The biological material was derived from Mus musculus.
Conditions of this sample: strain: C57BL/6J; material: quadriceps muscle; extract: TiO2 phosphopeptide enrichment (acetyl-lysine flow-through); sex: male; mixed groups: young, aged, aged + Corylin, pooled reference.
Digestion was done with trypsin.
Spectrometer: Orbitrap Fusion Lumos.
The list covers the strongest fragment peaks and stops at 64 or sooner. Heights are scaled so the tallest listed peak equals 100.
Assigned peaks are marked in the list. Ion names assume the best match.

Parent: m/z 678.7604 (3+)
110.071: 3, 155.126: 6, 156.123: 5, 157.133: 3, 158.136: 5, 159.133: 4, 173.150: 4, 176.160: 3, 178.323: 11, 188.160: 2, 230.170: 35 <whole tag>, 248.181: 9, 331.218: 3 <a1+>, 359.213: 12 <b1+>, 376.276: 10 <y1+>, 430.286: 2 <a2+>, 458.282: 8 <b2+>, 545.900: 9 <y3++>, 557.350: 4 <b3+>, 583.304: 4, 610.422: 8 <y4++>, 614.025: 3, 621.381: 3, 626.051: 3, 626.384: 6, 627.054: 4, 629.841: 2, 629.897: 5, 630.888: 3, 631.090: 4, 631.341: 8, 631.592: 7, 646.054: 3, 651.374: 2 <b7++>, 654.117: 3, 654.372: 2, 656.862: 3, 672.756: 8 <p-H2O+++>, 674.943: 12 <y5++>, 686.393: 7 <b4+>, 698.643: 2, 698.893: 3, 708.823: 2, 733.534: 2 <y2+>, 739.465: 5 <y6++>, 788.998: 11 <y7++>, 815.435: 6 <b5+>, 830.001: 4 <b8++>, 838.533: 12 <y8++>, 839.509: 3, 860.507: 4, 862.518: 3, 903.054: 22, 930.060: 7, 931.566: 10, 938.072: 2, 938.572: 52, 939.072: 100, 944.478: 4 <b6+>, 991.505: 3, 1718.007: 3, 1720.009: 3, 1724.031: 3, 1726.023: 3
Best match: (+229.16)-EVVEEEK(+229.16)K(+229.16)K(+229.16)
Estimated probability: 0.99
PTMs: a TMT 6/10/11-plex tag on the N-terminus, a TMT 6/10/11-plex tag on K7, a TMT 6/10/11-plex tag on K8 and a TMT 6/10/11-plex tag on K9; Calculated mass: 2033.2544 Da; Precursor error: +2.4 ppm; Intensity explained: 33%; Source protein: Myosin-binding protein C, fast-type (Mybpc2, Q5XKE0); Location: 188-196; Organism: Mus musculus; Observed mass: 2033.259 Da; Order not fixed by the main ion series: none